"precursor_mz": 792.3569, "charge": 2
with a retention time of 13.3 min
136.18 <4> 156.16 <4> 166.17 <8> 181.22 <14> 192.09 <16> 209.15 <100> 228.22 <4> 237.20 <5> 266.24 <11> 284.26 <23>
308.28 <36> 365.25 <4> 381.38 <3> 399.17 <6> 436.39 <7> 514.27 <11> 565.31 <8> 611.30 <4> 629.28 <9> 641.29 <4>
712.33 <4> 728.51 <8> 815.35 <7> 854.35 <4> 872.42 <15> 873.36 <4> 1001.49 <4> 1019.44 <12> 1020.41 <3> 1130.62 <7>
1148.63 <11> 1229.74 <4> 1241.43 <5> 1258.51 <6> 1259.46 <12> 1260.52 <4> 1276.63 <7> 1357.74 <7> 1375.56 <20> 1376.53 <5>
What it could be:
* AHVQEFGSVDDDHK (near certain)
Formula: C67H98N20O25 | Matched intensity: 90% | Backbone bonds with an ion: 11 of 13 | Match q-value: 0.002 | Protein: Kinesin light chain 4 (KLC4, Q9NSK0) | Residues: 409-422 | Taxon: Homo sapiens | Neutral mass: 1582.699 Da | Order not shown by the fragments: A1-H2, H13-K14
Ion assignments:
b2 209.15
b3 308.28
y2 284.26
y12 1375.56
b2-NH3 192.09
y8 872.42
a2 181.22
y11-NH3 1259.46
y9 1019.44
y10 1148.63
y2-H2O 266.24
y4 514.27
y5 629.28
b5 565.31
y6 728.51
y10-H2O 1130.62
y12-H2O 1357.74
y11 1276.63
y7 815.35
b4 436.39
y3 399.17
y11-H2O 1258.51
y12+i 1376.53
y8-H2O 854.35
y11-NH3+i 1260.52
y8+i 873.36
y9-H2O 1001.49
y5-H2O 611.30
b6 712.33
y9+i 1020.41

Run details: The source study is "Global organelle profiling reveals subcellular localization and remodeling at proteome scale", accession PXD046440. The study's record names Homo sapiens and Human coronavirus OC43. Conditions of this sample: strain: HEK293; material: cells. The protease here was trypsin. The spectra come from Orbitrap Fusion Lumos, and fragmentation was by HCD. Fragment tolerance: 0.5 m/z.